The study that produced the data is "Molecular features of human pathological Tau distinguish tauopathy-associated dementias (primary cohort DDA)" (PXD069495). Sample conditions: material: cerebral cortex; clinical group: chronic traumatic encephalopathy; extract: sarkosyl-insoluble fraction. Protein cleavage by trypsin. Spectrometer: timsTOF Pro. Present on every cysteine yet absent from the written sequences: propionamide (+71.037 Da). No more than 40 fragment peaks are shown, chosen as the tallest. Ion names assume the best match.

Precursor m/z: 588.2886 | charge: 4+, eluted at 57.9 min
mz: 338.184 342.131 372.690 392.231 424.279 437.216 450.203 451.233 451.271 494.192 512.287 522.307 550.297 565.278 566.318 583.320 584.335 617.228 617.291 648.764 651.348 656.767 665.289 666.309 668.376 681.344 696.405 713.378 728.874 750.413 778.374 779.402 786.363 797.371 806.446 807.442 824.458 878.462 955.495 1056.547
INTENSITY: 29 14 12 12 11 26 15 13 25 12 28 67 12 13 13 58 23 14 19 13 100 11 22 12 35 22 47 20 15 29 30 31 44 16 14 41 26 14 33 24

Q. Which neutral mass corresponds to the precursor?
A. From (m/z − 1.00728) × 4 we get 2349.125 Da.

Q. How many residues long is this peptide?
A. 20 residues long.

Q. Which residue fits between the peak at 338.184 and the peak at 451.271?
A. They sit 113.087 apart, and that matches leucine or isoleucine (L/I) (residue mass 113.084).

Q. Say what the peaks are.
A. 512.29 (y4), 583.32 (y5 +A), 696.41 (y6 +L), 824.46 (y7 +Q), 955.50 (y8 +M), 1056.55 (y9 +T), 786.36 (y13++), 338.18 (b3 +SIH), 451.27 (b4 +L), 522.31 (b5 +A), 651.35 (b6 +E), 779.40 (b7 +Q), 806.45 (y7-H2O), 807.44 (y7-NH3), 342.13 (int. PED), 437.22 (int. LADH), 451.23 (int. HLAE), 617.23 (int. PEDCT)

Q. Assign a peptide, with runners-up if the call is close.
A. SIHLAEQPEDCTMQLADHIK
Confidence: 99%
Other contenders: none close

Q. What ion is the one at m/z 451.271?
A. The peak at m/z 451.271 is assigned to b4, which represents the first 4 residues (SIHL), charge 1+.

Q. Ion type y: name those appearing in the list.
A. y4, y5, y6, y7, y8, y9 and y13.

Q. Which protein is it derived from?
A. Dynactin subunit 1 (DCTN1, Q14203), residues 732 to 751.